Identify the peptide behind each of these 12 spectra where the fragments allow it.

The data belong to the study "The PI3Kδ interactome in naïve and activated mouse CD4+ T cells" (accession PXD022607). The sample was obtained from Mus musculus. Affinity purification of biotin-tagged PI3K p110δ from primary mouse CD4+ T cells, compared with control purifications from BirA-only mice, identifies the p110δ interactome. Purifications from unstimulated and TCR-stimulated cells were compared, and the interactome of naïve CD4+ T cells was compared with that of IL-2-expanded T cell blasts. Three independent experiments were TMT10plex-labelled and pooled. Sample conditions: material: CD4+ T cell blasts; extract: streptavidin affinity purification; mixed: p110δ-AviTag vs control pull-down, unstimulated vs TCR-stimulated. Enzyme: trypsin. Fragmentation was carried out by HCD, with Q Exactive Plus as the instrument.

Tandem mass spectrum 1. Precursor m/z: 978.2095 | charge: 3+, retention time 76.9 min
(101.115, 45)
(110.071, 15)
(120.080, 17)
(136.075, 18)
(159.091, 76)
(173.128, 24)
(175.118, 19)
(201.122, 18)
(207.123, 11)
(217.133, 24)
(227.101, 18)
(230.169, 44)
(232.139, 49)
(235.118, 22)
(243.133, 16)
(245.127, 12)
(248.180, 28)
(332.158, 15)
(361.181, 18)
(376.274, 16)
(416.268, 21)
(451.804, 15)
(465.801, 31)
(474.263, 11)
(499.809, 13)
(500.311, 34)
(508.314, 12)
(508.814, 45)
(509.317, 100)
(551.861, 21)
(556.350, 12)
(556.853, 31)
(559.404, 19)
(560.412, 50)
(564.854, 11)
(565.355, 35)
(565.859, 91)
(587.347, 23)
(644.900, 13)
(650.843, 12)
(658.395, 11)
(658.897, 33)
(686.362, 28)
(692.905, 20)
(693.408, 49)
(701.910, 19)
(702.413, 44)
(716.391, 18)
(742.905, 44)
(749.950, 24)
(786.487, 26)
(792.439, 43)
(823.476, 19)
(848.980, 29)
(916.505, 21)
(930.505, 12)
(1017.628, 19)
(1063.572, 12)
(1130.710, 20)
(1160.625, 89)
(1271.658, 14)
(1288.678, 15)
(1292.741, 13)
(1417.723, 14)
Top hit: none found

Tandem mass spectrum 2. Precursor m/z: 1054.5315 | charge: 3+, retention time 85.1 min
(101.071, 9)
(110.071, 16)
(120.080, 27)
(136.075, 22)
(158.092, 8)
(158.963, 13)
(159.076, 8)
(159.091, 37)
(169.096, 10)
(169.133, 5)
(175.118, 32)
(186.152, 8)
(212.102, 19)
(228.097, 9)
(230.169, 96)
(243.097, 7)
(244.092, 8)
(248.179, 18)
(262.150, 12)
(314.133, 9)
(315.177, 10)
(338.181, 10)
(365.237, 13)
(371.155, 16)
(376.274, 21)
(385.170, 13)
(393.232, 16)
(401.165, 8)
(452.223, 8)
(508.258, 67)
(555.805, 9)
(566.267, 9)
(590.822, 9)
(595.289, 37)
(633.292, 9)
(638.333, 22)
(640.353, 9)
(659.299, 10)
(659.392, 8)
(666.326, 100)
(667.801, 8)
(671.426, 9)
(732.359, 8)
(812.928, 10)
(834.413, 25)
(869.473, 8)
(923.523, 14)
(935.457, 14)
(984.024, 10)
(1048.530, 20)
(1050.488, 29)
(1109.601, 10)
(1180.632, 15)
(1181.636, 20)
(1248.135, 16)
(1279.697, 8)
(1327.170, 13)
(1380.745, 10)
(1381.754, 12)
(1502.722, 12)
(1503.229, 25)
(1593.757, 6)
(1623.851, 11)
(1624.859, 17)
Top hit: unassigned

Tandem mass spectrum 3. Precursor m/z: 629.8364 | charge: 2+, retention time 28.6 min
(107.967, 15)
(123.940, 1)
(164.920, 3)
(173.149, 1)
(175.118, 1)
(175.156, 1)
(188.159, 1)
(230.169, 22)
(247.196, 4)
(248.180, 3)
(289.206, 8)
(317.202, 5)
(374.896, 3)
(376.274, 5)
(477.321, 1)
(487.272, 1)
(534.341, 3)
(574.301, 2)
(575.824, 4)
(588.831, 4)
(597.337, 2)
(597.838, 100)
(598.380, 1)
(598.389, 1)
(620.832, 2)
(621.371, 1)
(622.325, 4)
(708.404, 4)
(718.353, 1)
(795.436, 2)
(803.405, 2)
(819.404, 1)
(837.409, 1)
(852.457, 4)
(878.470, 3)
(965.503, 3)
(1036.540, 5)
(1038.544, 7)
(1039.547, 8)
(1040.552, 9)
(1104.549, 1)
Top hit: [TMT6plex]-SM[Oxidation]SSSGTK[TMT6plex]
Conf.: probable, 90%
Close rivals: none close
Calculated monoisotopic mass: 1257.6640 Da; Intensity explained: 65%; Residues whose order the peaks leave open: none
Peak assignments: 230.169 cleaved tag, 289.206 a1, 317.202 b1, 376.274 y1, 477.321 y2, 487.272 b3-CH4SO, 534.341 y3, 574.301 b4-CH4SO, 597.838 precursor-CH4SO++, 620.832 precursor-H2O++, 621.371 y4, 708.404 y5, 718.353 b6-CH4SO, 795.436 y6, 819.404 b7-CH4SO, 878.470 y7-CH4SO

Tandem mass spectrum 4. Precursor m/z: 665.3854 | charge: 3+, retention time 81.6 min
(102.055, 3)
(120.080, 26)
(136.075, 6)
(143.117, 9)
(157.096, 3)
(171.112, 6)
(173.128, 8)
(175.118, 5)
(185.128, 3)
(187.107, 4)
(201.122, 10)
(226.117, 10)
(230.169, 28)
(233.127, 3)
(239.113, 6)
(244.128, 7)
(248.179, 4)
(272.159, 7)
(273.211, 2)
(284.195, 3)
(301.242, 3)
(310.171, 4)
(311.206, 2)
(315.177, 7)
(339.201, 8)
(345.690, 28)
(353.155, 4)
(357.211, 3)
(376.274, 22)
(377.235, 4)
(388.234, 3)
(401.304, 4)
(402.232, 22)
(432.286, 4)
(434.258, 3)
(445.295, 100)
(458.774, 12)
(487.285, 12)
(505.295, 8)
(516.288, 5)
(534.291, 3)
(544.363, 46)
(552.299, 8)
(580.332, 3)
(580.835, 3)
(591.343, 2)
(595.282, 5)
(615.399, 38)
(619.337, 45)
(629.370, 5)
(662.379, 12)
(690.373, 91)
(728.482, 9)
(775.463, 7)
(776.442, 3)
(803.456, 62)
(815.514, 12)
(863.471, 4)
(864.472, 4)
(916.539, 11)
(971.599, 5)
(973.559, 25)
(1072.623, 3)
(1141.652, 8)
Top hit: no peptide assigned

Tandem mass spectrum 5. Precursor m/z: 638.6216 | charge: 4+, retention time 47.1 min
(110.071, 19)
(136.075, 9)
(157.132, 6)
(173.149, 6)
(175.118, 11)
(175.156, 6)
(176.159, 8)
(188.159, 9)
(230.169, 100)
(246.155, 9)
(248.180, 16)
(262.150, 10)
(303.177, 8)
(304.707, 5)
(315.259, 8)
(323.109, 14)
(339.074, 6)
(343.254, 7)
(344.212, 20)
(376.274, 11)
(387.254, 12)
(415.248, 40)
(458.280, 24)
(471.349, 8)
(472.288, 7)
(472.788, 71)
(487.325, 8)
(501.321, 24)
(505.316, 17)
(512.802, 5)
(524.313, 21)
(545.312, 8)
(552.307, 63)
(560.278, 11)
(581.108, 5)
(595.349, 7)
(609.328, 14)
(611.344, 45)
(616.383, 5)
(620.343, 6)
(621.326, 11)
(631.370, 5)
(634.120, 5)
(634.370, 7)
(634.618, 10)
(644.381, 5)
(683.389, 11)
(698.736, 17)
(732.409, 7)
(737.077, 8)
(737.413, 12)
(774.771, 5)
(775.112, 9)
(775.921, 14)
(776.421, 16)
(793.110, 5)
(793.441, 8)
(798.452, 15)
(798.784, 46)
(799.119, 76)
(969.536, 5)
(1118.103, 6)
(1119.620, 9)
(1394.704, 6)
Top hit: [TMT6plex]-IDSVK[TMT6plex]PSSSSQK[TMT6plex]DEK[TMT6plex]
Conf.: probable, 95%
Close rivals: none close
Calculated monoisotopic mass: 2550.4676 Da; Intensity explained: 30%; Residues whose order the peaks leave open: P6-K12
Peak assignments: 230.169 cleaved tag, 315.259 a1, 343.254 b1, 376.274 y1, 458.280 b2, 501.321 b5++, 505.316 y2, 545.312 b3, 616.383 a4, 620.343 y3, 634.120 precursor-H2O++++, 634.370 precursor-NH3++++, 634.618 precursor-NH3++++ M+1, 644.381 b4, 698.736 y13+++, 737.077 y14+++, 737.413 y14+++ M+1, 775.921 y10++, 776.421 y10++ M+1

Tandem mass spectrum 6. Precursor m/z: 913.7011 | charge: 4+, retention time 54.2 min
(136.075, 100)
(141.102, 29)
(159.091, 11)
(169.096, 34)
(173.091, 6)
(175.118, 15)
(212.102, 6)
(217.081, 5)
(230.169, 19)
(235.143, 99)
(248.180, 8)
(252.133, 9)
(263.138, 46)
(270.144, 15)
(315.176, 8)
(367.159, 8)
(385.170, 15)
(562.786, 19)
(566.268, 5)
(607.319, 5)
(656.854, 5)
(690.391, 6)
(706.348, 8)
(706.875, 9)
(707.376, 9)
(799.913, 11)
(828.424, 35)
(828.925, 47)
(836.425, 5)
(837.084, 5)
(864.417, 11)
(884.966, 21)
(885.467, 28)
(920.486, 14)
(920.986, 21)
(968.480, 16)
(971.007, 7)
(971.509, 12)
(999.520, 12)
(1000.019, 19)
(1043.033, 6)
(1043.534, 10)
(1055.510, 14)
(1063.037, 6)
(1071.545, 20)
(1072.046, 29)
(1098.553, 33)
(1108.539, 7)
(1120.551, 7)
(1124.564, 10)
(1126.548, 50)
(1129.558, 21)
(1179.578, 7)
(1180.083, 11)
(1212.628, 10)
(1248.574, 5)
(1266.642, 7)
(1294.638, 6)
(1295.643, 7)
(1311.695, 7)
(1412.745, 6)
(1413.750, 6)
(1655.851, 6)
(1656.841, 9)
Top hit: unknown

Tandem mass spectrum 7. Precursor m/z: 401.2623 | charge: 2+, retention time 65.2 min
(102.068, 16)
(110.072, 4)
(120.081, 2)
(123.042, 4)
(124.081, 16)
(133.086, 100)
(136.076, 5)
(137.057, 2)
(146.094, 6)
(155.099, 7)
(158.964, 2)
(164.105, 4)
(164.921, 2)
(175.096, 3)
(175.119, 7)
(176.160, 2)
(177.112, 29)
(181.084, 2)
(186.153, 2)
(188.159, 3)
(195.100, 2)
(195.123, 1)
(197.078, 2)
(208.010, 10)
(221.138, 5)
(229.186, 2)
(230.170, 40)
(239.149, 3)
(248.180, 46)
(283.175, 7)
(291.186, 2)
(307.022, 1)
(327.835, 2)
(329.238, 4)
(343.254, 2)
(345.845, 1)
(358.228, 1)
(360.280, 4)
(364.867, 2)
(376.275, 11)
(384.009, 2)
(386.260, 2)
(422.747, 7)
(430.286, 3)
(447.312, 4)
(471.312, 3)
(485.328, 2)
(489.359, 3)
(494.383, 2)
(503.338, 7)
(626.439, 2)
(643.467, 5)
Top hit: no confident match

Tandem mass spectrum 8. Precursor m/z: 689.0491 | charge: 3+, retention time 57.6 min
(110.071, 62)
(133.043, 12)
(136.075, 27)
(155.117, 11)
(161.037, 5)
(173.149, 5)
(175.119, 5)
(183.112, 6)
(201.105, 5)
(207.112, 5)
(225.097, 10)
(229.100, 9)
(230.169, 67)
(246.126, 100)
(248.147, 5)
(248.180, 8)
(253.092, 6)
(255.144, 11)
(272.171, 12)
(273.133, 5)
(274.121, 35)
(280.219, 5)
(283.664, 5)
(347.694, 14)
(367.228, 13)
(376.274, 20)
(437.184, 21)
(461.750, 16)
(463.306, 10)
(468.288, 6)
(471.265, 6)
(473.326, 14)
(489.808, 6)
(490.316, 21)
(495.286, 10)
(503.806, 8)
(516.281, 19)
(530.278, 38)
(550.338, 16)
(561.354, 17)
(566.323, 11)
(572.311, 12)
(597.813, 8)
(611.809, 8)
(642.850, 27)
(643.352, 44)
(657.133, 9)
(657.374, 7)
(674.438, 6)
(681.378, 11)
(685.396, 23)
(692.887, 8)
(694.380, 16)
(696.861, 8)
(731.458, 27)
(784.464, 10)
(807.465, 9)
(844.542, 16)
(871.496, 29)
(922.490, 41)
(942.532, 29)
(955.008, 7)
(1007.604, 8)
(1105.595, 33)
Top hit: no peptide assigned

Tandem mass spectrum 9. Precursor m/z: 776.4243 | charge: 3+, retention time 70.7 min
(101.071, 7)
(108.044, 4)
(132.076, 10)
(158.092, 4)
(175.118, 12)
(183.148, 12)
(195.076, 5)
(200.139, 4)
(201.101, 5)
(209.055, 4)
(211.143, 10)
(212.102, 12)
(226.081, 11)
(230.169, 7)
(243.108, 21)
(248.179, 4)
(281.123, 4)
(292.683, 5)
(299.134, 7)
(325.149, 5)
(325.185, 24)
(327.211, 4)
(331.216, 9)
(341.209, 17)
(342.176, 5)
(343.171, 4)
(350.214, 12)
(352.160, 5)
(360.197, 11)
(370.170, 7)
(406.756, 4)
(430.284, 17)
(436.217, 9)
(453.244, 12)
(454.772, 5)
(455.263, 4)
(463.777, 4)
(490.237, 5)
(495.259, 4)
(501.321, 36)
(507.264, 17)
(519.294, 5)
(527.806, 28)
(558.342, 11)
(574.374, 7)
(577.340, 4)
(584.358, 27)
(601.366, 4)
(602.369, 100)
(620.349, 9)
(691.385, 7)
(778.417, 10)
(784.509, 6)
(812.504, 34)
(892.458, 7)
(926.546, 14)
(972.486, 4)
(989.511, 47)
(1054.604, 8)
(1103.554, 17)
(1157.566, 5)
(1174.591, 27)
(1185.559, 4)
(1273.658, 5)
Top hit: unknown

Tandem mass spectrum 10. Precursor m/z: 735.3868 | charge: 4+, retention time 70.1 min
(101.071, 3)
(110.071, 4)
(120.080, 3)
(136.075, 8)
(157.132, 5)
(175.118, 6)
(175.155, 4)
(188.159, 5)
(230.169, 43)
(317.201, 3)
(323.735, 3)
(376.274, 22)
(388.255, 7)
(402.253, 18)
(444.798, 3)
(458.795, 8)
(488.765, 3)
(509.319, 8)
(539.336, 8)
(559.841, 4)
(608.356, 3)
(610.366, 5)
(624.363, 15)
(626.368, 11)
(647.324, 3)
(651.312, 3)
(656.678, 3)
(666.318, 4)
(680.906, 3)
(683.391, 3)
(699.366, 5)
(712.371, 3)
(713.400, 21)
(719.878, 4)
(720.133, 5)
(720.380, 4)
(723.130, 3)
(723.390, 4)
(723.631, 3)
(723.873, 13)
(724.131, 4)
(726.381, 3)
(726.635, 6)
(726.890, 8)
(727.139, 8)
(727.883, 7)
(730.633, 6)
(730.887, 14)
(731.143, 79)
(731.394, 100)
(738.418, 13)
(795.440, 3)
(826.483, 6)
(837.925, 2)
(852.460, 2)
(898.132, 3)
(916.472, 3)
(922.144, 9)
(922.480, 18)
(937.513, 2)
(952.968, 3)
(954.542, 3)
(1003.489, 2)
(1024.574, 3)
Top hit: not identified

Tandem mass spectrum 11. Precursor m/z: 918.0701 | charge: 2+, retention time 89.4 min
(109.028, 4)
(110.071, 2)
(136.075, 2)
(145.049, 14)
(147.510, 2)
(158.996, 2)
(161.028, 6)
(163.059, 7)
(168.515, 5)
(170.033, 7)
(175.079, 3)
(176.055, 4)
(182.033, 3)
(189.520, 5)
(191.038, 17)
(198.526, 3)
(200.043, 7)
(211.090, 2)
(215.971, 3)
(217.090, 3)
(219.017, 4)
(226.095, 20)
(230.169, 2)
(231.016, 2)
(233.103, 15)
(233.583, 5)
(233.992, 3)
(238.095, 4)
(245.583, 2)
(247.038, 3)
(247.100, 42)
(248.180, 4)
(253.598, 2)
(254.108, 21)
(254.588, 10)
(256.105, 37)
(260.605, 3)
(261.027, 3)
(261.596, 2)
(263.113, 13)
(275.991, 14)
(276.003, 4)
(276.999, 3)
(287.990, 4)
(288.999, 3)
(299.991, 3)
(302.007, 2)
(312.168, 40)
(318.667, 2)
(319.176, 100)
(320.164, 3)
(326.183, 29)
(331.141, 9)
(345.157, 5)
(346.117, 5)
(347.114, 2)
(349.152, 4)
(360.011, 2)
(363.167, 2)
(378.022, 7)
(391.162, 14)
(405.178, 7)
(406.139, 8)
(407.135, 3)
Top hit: not identified

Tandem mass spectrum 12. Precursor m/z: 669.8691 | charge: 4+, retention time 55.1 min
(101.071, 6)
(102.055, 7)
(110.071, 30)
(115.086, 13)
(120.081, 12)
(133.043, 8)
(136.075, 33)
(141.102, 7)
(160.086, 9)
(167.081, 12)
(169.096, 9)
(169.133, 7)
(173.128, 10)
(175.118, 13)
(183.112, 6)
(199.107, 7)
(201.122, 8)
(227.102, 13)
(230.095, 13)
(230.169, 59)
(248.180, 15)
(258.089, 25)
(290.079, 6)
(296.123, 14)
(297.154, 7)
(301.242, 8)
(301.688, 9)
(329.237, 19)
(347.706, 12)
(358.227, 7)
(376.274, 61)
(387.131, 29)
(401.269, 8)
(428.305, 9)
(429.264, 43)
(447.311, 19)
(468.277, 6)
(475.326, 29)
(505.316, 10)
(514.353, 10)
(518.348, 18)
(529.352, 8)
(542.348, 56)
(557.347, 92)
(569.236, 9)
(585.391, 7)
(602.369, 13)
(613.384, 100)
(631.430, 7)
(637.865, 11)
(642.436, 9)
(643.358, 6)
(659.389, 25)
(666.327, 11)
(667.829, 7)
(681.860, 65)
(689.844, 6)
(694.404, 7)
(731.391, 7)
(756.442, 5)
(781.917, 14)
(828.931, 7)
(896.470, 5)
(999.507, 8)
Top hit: [TMT6plex]-VHLDIQVGEHANNYPEIAAK[TMT6plex]
Conf.: probable, 90%
Close rivals: none close
Calculated monoisotopic mass: 2675.4437 Da; Intensity explained: 30%; Residues whose order the peaks leave open: H2-D4, I5-Q6, V7-N13, P15-E16
Peak assignments: 101.071 imm Q, 102.055 imm E, 110.071 imm H, 136.075 imm Y, 230.169 cleaved tag, 301.242 a1, 329.237 b1, 347.706 b4++, 376.274 y1, 429.264 y6++, 447.311 y2, 468.277 b6++, 518.348 y3, 631.430 y4, 694.404 b4, 828.931 b13++